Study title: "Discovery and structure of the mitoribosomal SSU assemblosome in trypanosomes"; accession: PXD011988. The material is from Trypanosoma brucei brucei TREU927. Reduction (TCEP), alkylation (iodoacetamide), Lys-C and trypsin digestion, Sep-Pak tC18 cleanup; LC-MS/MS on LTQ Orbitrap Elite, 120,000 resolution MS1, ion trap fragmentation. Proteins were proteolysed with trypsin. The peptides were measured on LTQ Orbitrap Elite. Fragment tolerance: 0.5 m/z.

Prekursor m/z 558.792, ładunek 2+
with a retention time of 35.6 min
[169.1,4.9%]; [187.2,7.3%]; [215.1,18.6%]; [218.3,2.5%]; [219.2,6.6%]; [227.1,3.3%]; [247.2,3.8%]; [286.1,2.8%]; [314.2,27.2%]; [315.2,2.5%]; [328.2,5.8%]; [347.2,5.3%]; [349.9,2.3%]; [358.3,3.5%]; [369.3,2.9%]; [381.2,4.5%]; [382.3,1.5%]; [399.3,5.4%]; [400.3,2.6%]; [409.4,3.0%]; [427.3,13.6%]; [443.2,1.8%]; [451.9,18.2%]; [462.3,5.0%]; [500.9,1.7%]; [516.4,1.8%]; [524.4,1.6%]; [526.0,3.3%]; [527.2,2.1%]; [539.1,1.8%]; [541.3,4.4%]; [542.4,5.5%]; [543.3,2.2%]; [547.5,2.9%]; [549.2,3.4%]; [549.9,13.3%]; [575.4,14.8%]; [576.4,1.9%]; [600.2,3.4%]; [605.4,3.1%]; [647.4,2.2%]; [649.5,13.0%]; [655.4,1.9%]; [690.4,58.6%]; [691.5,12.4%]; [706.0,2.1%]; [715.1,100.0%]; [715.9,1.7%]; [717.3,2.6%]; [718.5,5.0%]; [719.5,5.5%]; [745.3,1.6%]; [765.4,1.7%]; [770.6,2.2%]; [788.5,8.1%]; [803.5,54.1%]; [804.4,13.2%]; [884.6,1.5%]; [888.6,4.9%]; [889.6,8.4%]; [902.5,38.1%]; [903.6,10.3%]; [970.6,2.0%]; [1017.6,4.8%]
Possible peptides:
1) VDVLDLDEAK: 99%
Modified residues: none
Molecular formula: C48H81N11O19
Calculated monoisotopic mass: 1115.5710 Da
Protein match: Ribosomal protein L30 ferredoxin-like fold domain-containing protein (Tb09.211.0230, Q38ED8)
Taxon: Trypanosoma brucei
Measured neutral mass: 1115.569 Da
Assigned peaks:
[169.1,4.9%] unassigned; [187.2,7.3%] a2; [215.1,18.6%] b2; [218.3,2.5%] y2; [219.2,6.6%] unassigned; [227.1,3.3%] unassigned; [247.2,3.8%] unassigned; [286.1,2.8%] unassigned; [314.2,27.2%] b3; [315.2,2.5%] unassigned; [328.2,5.8%] unassigned; [347.2,5.3%] y3; [349.9,2.3%] unassigned; [358.3,3.5%] unassigned; [369.3,2.9%] unassigned; [381.2,4.5%] unassigned; [382.3,1.5%] unassigned; [399.3,5.4%] a4; [400.3,2.6%] unassigned; [409.4,3.0%] b4-H2O; [427.3,13.6%] b4; [443.2,1.8%] unassigned; [451.9,18.2%] y8++; [462.3,5.0%] y4; [500.9,1.7%] unassigned; [516.4,1.8%] unassigned; [524.4,1.6%] b5-H2O; [526.0,3.3%] unassigned; [527.2,2.1%] unassigned; [539.1,1.8%] unassigned; [541.3,4.4%] unassigned; [542.4,5.5%] b5; [543.3,2.2%] b5 isotope; [547.5,2.9%] unassigned; [549.2,3.4%] unassigned; [549.9,13.3%] p-H2O++; [575.4,14.8%] y5; [576.4,1.9%] y5 isotope; [600.2,3.4%] unassigned; [605.4,3.1%] unassigned; [647.4,2.2%] unassigned; [649.5,13.0%] unassigned; [655.4,1.9%] b6; [690.4,58.6%] y6; [691.5,12.4%] y6 isotope; [706.0,2.1%] unassigned; [715.1,100.0%] unassigned; [715.9,1.7%] unassigned; [717.3,2.6%] unassigned; [718.5,5.0%] unassigned; [719.5,5.5%] unassigned; [745.3,1.6%] unassigned; [765.4,1.7%] unassigned; [770.6,2.2%] unassigned; [788.5,8.1%] unassigned; [803.5,54.1%] y7; [804.4,13.2%] y7 isotope; [884.6,1.5%] unassigned; [888.6,4.9%] unassigned; [889.6,8.4%] unassigned; [902.5,38.1%] y8; [903.6,10.3%] y8 isotope; [970.6,2.0%] unassigned; [1017.6,4.8%] y9